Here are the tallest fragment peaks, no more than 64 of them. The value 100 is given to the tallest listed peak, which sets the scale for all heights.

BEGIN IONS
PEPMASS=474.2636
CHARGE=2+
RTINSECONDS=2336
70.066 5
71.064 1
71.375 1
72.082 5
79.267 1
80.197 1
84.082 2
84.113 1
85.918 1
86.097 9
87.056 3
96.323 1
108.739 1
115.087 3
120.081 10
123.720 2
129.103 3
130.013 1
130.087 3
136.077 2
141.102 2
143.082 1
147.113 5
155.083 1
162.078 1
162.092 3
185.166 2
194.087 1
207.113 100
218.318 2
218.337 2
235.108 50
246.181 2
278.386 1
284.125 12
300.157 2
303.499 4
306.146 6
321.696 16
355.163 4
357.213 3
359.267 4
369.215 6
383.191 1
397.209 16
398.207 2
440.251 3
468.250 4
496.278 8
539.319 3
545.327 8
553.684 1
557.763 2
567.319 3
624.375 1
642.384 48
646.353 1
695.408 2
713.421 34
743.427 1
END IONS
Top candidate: SFAPGEIVK
P(correct): 0.99
Chemical formula: C44H70N10O13
Explained intensity: 84%
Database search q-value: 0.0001
From protein: Histone acetyltransferase type B catalytic subunit (Hat1, Q0KIB3)
Species: Drosophila melanogaster
Neutral mass: 946.513 Da
Order not shown by the fragments: S1-F2, G5-E6
Assigned peaks:
147.113  y1
246.181  y2
359.267  y3
545.327  y5
642.384  y6
321.696  y6^2+
713.421  y7
357.213  y7^2+
235.108  b2
306.146  b3
129.103  y1-18
130.087  y1-17
624.375  y6-18
695.408  y7-18
207.113  a2
155.083  int(PG)
284.125  int(PGE)
300.157  int(GEI)
355.163  int(APGE)
397.209  int(PGEI)
496.278  int(PGEIV)
70.066  imm. P
72.082  imm. V
84.082  imm. K-17
86.097  imm. L/I
120.081  imm. F

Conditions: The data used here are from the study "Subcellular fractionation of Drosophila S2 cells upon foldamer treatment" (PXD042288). The sample material stems from Drosophila melanogaster. For digestion, trypsin was used. Acquisition details: instrument Q Exactive HF, fragmentation HCD.